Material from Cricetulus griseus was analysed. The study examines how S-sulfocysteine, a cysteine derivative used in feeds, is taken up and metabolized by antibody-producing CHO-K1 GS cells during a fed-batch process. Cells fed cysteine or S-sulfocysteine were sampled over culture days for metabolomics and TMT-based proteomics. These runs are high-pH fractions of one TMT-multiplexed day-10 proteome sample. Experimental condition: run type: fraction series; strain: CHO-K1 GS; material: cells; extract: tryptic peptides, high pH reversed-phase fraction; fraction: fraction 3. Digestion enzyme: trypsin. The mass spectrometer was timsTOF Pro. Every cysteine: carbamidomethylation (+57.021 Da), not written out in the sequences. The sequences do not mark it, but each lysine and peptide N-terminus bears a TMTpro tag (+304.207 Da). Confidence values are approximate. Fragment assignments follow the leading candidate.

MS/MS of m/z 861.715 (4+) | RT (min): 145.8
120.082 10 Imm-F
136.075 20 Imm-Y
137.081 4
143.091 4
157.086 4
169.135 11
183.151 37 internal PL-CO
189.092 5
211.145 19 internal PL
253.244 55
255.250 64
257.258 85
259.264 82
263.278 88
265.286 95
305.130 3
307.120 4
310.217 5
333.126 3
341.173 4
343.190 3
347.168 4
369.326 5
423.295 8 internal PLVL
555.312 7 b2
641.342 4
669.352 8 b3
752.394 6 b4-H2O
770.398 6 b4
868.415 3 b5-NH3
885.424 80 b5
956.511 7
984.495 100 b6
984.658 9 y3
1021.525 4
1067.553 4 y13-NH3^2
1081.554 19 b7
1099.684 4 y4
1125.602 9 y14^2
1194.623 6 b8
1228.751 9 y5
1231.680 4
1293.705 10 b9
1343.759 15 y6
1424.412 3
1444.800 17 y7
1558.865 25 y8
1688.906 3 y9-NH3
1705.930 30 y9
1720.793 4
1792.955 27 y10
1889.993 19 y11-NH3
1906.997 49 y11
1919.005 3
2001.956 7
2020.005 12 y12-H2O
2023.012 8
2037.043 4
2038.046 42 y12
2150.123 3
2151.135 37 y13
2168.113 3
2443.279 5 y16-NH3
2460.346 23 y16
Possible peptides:
  SYNTDVPLVLMNSFNTDEDTKK 99%
Modifications: only the fixed ones | Matched intensity: 54% | Bond coverage: 18 of 21 | Protein: UTP--glucose-1-phosphate uridylyltransferase (UGP2, O35156) | Position in protein: 152-173 | Organism: Cricetulus griseus | Precursor neutral mass: 3442.831 Da